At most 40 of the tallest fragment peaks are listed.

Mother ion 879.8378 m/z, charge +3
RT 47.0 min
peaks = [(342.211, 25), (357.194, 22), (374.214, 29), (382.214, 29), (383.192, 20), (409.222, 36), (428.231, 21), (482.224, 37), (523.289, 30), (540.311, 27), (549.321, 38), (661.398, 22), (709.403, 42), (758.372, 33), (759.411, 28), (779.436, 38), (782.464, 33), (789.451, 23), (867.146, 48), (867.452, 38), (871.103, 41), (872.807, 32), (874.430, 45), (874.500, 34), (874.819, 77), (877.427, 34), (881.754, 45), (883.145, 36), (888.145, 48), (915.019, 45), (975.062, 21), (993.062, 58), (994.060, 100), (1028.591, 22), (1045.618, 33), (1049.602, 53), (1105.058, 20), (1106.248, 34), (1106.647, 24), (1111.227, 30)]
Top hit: LGANAILGVSLAAAKAAANELGLPLYR
Confidence in the match: 90%
Mods: none
Precursor neutral mass: 2636.492 Da
Assignments:
int(AAAK) 342.211
b_5-H2O 409.222
b_6-NH3 523.289
b_6 540.311
y_5 661.398
y_15++ 779.436
b_18++ 782.464
y_18++ 915.019
y_20++ 993.062
b_23++ 1045.618
y_21++ 1049.602

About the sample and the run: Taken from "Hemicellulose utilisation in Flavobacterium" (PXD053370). The sample was prepared from Flavobacterium sp. F52. Sample details: strain: DSM2064 (UW101); material: whole cells; medium: minimal A medium with glucose. Proteolysis: trypsin. The spectra were recorded on Orbitrap Fusion.